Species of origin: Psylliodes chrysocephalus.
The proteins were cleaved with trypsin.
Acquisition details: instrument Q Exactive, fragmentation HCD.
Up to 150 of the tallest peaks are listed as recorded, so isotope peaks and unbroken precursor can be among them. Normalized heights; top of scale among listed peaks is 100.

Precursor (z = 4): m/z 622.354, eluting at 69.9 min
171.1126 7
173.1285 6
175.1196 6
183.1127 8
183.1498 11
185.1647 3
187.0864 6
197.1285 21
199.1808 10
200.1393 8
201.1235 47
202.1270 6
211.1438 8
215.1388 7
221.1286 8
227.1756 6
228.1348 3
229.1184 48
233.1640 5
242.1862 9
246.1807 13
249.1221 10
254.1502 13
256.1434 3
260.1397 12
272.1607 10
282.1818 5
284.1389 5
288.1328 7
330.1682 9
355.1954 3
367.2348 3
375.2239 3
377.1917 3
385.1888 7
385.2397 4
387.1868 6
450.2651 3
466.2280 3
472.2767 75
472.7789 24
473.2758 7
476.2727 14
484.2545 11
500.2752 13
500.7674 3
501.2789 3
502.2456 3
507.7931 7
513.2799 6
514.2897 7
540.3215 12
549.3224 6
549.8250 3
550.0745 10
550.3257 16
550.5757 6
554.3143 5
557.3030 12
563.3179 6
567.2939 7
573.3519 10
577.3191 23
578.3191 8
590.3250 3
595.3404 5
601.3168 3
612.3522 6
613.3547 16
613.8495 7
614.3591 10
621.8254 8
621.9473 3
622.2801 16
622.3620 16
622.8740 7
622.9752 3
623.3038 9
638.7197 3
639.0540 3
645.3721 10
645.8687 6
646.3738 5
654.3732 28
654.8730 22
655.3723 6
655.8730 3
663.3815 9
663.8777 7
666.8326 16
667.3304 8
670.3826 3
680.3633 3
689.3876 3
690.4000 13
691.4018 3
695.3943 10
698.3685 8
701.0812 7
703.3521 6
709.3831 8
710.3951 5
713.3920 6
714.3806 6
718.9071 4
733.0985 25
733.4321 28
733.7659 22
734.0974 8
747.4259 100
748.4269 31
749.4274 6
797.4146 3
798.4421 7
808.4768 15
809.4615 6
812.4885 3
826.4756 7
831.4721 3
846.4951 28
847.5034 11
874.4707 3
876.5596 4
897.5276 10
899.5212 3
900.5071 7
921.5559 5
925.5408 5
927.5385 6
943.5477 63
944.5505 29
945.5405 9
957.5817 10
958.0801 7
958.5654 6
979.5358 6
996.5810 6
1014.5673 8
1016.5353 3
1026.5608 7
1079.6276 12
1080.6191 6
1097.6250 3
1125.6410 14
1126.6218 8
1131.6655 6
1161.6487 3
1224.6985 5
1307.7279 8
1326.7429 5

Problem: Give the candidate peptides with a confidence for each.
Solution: VETGILKPGMVVTFAPVGLTTEVK, confident, 99%

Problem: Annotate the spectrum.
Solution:
171.11	int GI
197.13	int PV
199.18	int IL-CO
201.12	a2
202.13	a2+i
215.14	int LT
221.13	int TF-CO
227.18	int IL
229.12	b2
242.19	int LK
246.18	y2
249.12	int TF
254.15	int PVG
272.16	int TGI
330.17	b3
367.23	int PVGL
375.22	y3
385.19	int PGMV
387.19	b4
472.28	y9^2
472.78	y9^2+i
476.27	y4
500.28	b5
501.28	b5+i
507.79	y10^2
554.31	b11-H2O^2
563.32	b11^2
577.32	y5
578.32	y5+i
595.34	b6-H2O
613.35	b6
614.36	b6+i
654.37	b13-H2O^2
654.87	b13-H2O^2+i
655.37	b13-H2O^2+2i
655.87	b13-H2O^2+3i
663.38	b13^2
663.88	b13^2+i
690.40	y6
691.40	y6+i
747.43	y7
748.43	y7+i
749.43	y7+2i
846.50	y8
847.50	y8+i
925.54	y9-H2O
943.55	y9
944.55	y9+i
996.58	y10-H2O
1014.57	y10
1026.56	b10
1125.64	b11
1161.65	y11
1224.70	b12
1307.73	b13-H2O

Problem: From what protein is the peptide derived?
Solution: Elongation factor 1-alpha (PSYICH_LOCUS10810, A0A9P0CXA2), residues 267 to 290.

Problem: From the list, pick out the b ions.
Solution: b2, b3, b4, b5, b6, b10, b11, b12 and b13.

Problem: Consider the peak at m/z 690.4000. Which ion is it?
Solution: You are looking at y6 at m/z 690.4000, which corresponds to the last 6 residues (LTTEVK), charge 1+.

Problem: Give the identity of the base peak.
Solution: The peak at m/z 747.4259 is assigned to y7, which represents the last 7 residues (GLTTEVK), charge 1+.